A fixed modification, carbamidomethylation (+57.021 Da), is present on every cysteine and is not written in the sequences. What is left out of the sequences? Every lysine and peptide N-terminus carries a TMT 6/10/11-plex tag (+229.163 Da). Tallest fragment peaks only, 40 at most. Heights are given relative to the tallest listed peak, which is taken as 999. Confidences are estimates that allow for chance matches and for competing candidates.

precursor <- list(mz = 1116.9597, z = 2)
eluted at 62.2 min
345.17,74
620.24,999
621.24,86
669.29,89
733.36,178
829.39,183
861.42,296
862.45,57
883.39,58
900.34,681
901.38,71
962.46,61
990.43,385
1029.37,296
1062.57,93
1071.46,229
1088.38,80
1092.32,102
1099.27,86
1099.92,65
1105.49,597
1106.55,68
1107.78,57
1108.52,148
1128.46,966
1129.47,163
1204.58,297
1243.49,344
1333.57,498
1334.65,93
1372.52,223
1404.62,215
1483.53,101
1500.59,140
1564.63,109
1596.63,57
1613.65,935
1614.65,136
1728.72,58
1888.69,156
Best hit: DCDLQEDVEACYNCGR
Confidence in the match: very high
Mods: only the fixed ones
Error: -1.6 ppm
Matched intensity: 92%
Bond coverage: 11 of 15
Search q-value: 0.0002
Source protein: Isoform 5 of CCHC-type zinc finger nucleic acid binding protein (CNBP, P62633-5)
Protein positions: 59-74
Order not fixed by the main ion series: Y12-R16
Labelled peaks:
345.17,b1
620.24,b3
621.24,b3 M+1
669.29,y5
733.36,b4
829.39,y6
861.42,b5
862.45,b5 M+1
883.39,y7-NH3
900.34,y7
901.38,y7 M+1
962.46,a6
990.43,b6
1029.37,y8
1088.38,b7-NH3
1105.49,b7
1106.55,b7 M+1
1128.46,y9
1129.47,y9 M+1
1204.58,b8
1243.49,y10
1333.57,b9
1334.65,b9 M+1
1372.52,y11
1404.62,b10
1483.53,y12-NH3
1500.59,y12
1564.63,b11
1596.63,y13-NH3
1613.65,y13
1614.65,y13 M+1
1728.72,y14
1888.69,y15

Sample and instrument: The sample under study is from Homo sapiens. Experimental condition: fraction: 2. Peptides were produced with trypsin as the protease. MS instrument: Orbitrap Fusion Lumos | fragmentation: CID. Fragment m/z values are accurate only to about 0.5.